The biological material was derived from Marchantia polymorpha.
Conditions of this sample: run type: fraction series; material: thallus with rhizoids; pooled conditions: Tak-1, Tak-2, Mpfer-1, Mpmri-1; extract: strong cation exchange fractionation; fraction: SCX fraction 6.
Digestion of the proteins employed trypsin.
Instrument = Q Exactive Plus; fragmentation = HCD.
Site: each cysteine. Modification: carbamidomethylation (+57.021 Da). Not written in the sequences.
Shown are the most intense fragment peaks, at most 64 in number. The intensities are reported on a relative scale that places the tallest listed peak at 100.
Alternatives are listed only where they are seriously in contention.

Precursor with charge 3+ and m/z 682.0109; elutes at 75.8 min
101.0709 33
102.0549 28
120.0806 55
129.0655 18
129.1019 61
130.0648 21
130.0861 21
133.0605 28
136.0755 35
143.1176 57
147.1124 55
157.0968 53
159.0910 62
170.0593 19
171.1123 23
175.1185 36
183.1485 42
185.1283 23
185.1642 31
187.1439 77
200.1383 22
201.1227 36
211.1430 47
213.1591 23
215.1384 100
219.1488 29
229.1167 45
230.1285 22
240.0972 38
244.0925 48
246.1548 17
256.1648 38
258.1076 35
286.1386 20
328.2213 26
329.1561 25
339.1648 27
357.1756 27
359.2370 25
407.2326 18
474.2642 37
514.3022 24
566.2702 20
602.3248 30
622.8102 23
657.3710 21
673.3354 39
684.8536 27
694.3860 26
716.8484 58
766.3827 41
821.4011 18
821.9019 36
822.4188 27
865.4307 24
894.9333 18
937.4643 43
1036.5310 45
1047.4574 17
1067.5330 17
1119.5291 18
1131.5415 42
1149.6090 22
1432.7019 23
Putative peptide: VGVEQVSTLDETEHLM(ox)LK, 0.99
PTMs: oxidation on M16
Molecular formula: C87H146N22O32S
Calculated monoisotopic mass: 2043.0194 Da
Mass error: -4.2 ppm
Bond coverage: 10 of 17
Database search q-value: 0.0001
Measured neutral mass: 2043.011 Da
Explained peaks:
101.0709 33 imm. Q
102.0549 28 imm. E
120.0806 55 none
129.0655 18 none
129.1019 61 a2
130.0648 21 none
130.0861 21 y1-17
133.0605 28 none
136.0755 35 none
143.1176 57 none
147.1124 55 y1
157.0968 53 b2
159.0910 62 none
170.0593 19 none
171.1123 23 none
175.1185 36 none
183.1485 42 none
185.1283 23 none
185.1642 31 none
187.1439 77 none
200.1383 22 none
201.1227 36 none
211.1430 47 none
213.1591 23 none
215.1384 100 none
219.1488 29 none
229.1167 45 none
230.1285 22 none
240.0972 38 none
244.0925 48 none
246.1548 17 none
256.1648 38 b3
258.1076 35 none
286.1386 20 int(GVE)
328.2213 26 none
329.1561 25 none
339.1648 27 int(VEQ-18)
357.1756 27 int(VEQ)
359.2370 25 none
407.2326 18 y3
474.2642 37 none
514.3022 24 none
566.2702 20 y9^2
602.3248 30 none
622.8102 23 y10^2
657.3710 21 y5
673.3354 39 y11^2
684.8536 27 y12-64^2
694.3860 26 none
716.8484 58 y12^2
766.3827 41 y13^2
821.4011 18 y14-18^2
821.9019 36 y14-17^2
822.4188 27 none
865.4307 24 none
894.9333 18 y15^2
937.4643 43 none
1036.5310 45 none
1047.4574 17 none
1067.5330 17 y9-64
1119.5291 18 none
1131.5415 42 y9
1149.6090 22 none
1432.7019 23 y12